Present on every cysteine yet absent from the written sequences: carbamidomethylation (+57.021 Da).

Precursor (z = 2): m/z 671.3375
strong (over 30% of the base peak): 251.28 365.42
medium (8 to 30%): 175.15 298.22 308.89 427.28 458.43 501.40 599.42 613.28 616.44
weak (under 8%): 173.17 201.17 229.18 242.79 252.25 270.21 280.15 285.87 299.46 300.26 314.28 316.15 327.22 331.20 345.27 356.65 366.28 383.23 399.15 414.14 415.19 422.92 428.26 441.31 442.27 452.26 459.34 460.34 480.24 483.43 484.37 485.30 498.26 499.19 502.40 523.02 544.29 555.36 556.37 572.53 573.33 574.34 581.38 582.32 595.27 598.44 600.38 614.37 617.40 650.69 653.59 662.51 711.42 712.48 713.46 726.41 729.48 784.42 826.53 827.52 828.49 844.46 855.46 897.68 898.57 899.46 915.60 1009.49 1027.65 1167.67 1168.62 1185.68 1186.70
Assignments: 175.15 -> y(1) +R | 365.42 -> y(7)++ | 827.52 -> y(8) +P | 1167.67 -> b(11) | 599.42 -> y(6)-H2O | 712.48 -> y(7)-H2O | 662.51 -> p-H2O++ | 828.49 -> y(8) isotope | 1168.62 -> b(11) isotope
Sequence: FS(ph)SIPLAGSARR - leaning or FSS(ph)IPLAGSARR - doubtful
Neutral mass: 1340.660 Da

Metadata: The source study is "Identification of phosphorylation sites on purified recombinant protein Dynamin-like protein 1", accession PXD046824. Organism(s): Homo sapiens. The study asks whether the mitochondrial fission GTPase Drp1 is phosphorylated at S579 by ERK2 kinase. Purified recombinant wild-type Drp1 or an S600D phosphomimetic mutant was phosphorylated in vitro by ERK2 and analysed by mass spectrometry to identify phosphorylation sites. Conditions of this sample: material: purified recombinant Drp1 protein; extract: in-gel trypsin digest. The data come from Orbitrap Fusion. Expect fragment mass errors of up to 0.5 m/z.